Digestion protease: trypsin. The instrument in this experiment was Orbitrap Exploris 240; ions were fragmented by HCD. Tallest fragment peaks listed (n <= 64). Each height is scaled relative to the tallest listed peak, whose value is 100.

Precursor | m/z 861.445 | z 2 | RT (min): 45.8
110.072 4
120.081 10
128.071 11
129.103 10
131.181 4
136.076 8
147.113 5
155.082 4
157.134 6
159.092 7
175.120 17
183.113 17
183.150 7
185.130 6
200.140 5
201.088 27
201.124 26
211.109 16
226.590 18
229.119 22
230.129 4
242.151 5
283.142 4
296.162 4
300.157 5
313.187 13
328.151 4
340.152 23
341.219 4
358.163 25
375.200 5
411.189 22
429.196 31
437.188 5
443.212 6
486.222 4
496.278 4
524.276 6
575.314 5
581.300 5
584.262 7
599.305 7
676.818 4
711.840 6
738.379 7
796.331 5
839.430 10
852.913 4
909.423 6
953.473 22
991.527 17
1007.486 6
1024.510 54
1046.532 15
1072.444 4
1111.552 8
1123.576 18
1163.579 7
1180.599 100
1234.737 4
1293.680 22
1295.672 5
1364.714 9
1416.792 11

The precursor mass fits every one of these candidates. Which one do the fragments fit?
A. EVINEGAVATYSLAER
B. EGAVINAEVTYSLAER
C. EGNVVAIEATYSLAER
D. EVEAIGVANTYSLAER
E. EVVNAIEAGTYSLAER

Answer: D (EVEAIGVANTYSLAER). Count the b and y ions that match: 6 for A, 5 for B, 5 for C, 15 for D and 6 for E.

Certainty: 99%
Explained peaks: 136.076 (immonium Y) | 157.134 (internal AI-CO) | 175.120 (y1) | 185.130 (internal AI) | 201.088 (internal EA) | 201.124 (a2) | 211.109 (b2-H2O) | 229.119 (b2) | 242.151 (internal AIG) | 300.157 (internal VEA) | 340.152 (b3-H2O) | 341.219 (internal AIGV) | 358.163 (b3) | 375.200 (y3) | 411.189 (b4-H2O) | 429.196 (b4) | 524.276 (b5-H2O) | 575.314 (y5) | 581.300 (b6-H2O) | 599.305 (b6) | 738.379 (y6) | 839.430 (y7) | 953.473 (y8) | 1007.486 (y9-NH3) | 1024.510 (y9) | 1123.576 (y10) | 1163.579 (y11-NH3) | 1180.599 (y11) | 1293.680 (y12) | 1364.714 (y13)